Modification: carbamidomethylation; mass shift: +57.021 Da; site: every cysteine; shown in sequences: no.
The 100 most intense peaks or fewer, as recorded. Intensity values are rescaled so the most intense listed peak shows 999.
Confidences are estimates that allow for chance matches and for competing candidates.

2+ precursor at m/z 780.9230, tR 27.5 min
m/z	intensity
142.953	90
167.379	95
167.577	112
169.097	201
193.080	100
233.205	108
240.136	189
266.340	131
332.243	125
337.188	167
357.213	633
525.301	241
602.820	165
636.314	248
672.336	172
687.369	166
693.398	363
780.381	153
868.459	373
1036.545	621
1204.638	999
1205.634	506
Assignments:
357.213,y4
525.301,y6 +PA
693.398,y8 +PA
672.336,b7
868.459,b9 +PV
1036.545,b11 +PA
1204.638,b13 +PA
602.820,b13^2+
169.097,internal-PA
240.136,internal-APA
337.188,internal-PAPA
1205.634,b13 M+1
Sequence: SKAGQAEPVPAPAPAAV
Estimated confidence: probable
PTMs: none
Molecular formula: C69H113N19O22
Theoretical neutral mass: 1559.8308 Da
Bonds covered: 4 of 16
Source protein: Small ribosomal subunit protein uS2 (rpsB, A0A0D8FWS9)
Location: 229-245
Neutral mass: 1559.831 Da
Order not fixed by the main ion series: S1-E7, P8-V9, P10-A11, P12-A13, P14-V17

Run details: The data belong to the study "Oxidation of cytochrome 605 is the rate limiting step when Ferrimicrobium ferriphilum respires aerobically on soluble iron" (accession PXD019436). Material from Ferrimicrobium acidiphilum DSM 19497 was analysed. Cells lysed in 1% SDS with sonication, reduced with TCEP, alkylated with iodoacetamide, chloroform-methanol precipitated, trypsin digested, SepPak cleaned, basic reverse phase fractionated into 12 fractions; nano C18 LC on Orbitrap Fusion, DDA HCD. Digestion: trypsin. Measured on Orbitrap Fusion (HCD).